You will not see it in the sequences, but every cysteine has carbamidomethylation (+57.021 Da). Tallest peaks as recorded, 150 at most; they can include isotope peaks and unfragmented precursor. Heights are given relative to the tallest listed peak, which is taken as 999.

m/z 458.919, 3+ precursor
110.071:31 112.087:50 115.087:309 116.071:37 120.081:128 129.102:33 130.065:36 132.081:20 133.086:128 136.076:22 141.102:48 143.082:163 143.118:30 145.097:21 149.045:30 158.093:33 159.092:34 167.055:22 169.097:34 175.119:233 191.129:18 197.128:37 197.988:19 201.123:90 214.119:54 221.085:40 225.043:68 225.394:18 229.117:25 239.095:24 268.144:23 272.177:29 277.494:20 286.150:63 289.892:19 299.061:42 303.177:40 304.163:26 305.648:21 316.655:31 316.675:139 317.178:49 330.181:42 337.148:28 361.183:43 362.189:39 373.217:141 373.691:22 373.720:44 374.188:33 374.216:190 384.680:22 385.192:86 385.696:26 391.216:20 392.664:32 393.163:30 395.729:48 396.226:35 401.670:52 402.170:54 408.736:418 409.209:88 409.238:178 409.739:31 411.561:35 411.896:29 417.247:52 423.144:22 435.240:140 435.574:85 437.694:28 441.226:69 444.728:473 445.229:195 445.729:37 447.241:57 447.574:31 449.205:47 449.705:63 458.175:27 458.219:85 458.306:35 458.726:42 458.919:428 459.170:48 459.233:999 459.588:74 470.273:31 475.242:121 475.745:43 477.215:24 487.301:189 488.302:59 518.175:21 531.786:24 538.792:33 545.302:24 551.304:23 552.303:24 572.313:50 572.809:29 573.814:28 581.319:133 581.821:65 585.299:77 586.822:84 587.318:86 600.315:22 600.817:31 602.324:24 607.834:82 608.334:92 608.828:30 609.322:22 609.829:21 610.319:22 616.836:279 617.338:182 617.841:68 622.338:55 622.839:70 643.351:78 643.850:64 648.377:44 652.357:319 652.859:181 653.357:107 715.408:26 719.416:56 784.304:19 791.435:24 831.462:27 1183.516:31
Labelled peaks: none
Proposed peptides: none found

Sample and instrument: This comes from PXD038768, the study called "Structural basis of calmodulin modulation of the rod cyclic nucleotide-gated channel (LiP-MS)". The sample was obtained from Bos taurus. Sample conditions: material: rod outer segment membranes. The enzyme used for digestion was trypsin. Spectra were recorded on Orbitrap Exploris 480 using HCD fragmentation.